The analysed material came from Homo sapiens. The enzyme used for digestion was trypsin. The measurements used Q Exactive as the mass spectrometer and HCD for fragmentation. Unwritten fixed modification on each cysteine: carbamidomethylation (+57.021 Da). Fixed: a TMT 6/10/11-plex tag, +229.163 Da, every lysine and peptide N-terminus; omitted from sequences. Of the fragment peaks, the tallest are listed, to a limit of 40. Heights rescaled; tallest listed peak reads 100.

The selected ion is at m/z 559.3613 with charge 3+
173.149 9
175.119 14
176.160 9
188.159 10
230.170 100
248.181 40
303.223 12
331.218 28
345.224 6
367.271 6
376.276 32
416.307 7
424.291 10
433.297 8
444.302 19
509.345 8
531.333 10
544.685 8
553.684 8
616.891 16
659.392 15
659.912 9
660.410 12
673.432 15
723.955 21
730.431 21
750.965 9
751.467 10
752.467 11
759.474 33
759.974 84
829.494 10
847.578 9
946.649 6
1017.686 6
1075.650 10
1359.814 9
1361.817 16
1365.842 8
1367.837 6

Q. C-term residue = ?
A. That is lysine (K).

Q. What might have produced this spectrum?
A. {"TISQAVNKK": 0.99}

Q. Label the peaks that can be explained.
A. intact tag 230.170, a1 303.223, b1 331.218, y2++ 367.271, y1 376.276, a2 416.307, y3++ 424.291, b2 444.302, y5++ 509.345, b3 531.333, precursor-NH3+++ 553.684, y7++ 616.891, b4 659.392, y8++ 673.432, b5 730.431, b6 829.494, y3 847.578, y4 946.649, y5 1017.686

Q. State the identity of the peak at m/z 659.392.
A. That peak, m/z 659.392, is b4: the first 4 residues (TISQ), charge 1+.

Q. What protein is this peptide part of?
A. Nck-associated protein 1 (NCKAP1, Q9Y2A7), residues 636 to 644.